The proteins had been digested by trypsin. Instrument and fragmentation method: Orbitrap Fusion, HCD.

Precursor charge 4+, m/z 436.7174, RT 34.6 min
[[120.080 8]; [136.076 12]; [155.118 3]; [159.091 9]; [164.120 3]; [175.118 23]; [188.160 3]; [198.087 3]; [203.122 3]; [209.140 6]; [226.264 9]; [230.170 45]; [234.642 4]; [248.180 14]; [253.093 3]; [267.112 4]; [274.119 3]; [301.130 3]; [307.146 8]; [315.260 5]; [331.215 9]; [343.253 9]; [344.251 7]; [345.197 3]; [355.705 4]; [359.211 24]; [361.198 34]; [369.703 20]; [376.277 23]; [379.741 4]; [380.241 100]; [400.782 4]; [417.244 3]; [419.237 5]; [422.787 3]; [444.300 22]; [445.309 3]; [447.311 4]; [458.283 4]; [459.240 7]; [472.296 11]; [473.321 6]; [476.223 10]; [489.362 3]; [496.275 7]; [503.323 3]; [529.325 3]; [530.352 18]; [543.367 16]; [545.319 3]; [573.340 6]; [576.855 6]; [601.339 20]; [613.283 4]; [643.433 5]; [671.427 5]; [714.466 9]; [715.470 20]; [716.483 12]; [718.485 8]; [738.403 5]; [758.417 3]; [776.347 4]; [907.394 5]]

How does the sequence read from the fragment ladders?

For precursor m/z 436.7174 and charge 4+: neutral mass 1742.840 Da.

Here is the y series, read from the C-terminus and starting from water plus a proton (19.018):
y1 175.118: +156.100 = R
y2 361.198: +186.080 = W
y3 476.223: +115.025 = D
y4 613.283: +137.060 = H
y5 776.347: +163.064 = Y
y6 907.394: +131.047 = M
Step from the last y ion to MH+: 836.45 = residues left unassigned

Starting from a proton (1.007), the b series reads from the N-terminus:
b1 359.211: +358.204 = E with the terminal +229.16
b2 472.296: +113.085 = L/I
b3 601.339: +129.043 = E
b4 738.403: +137.064 = H

Given the precursor mass, the b ion at 738.403 and the y ion at 907.394 break bonds that are 99.06 apart: V

Peptide match [TMT6plex]-EIEHVMYHDWR; calc. mass 1742.840 Da. These steps cannot tell L from I.

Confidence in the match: firm, 99%
Marked peaks: y1 +R 175.118; y2 +W 361.198; y3 +D 476.223; y4 +H 613.283; y4(2+) 307.146; y5 +Y 776.347; y6 +M 907.394; b1 +[TMT6plex]-E 359.211; b2 +I 472.296; b3 +E 601.339; b4 +H 738.403; b4(2+) 369.703; b5(2+) +V 419.237; a1 331.215; a2 444.300; a3 573.340; imm. Y 136.076; imm. W 159.091; tag ion 230.170